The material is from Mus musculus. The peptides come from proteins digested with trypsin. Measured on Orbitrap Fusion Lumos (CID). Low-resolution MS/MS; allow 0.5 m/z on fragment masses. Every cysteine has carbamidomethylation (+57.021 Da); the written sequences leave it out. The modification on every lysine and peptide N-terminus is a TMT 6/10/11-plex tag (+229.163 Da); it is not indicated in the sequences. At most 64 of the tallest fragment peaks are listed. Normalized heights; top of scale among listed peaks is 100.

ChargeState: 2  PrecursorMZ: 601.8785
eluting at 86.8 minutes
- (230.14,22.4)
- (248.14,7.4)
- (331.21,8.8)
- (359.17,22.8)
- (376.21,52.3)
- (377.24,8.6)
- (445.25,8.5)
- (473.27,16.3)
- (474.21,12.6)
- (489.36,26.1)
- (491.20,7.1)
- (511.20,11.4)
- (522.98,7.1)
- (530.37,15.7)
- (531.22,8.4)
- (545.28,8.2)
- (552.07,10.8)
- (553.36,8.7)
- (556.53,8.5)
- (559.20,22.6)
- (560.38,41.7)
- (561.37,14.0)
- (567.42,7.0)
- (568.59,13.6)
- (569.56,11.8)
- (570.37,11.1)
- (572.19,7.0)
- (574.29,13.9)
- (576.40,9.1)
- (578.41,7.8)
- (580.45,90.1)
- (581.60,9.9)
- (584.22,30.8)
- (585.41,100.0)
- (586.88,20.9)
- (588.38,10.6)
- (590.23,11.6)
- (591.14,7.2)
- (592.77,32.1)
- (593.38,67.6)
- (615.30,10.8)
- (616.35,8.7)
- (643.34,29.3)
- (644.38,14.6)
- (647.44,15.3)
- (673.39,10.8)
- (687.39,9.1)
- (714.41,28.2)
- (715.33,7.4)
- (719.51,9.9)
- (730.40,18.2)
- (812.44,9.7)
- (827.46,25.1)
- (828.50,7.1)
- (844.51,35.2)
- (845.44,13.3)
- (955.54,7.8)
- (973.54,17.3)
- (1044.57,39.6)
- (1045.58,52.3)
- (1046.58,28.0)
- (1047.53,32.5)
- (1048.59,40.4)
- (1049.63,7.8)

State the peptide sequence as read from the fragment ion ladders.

For precursor m/z 601.8785 and charge 2+: neutral mass 1201.742 Da.

y ladder, starting at 19.018 for water plus a proton, read from the C-terminus:
y1 376.21: +357.19 = K(+229.16)
y2 489.36: +113.15 = L/I
y3 560.38: +71.02 = A
y4 673.39: +113.01 = L/I
y5 730.40: +57.01 = G
y6 844.51: +114.11 = N
The gap from the last y ion to the whole peptide (MH+) is 358.24, which corresponds to E with the terminal +229.16

Starting from a proton (1.007), the b series reads from the N-terminus:
b1 359.17: +358.16 = E with the terminal +229.16
b2 473.27: +114.10 = N
b3 530.37: +57.10 = G
b4 643.34: +112.97 = L/I
b5 714.41: +71.07 = A
b6 827.46: +113.05 = L/I
From the end of the b ladder to the whole peptide (MH+, less water): 357.28 = K(+229.16)

Matched to ENGLALK, 1201.744 Da calc. Note that the steps do not separate L from I.

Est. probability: 0.99
Labelled peaks:
331.21  a1
359.17  b1
376.21  y1
377.24  y1 isotope
445.25  a2
473.27  b2
489.36  y2
530.37  b3
560.38  y3
561.37  y3 isotope
592.77  p-H2O(2+)
643.34  b4
644.38  b4 isotope
673.39  y4
714.41  b5
715.33  b5 isotope
730.40  y5
827.46  b6
828.50  b6 isotope
844.51  y6
845.44  y6 isotope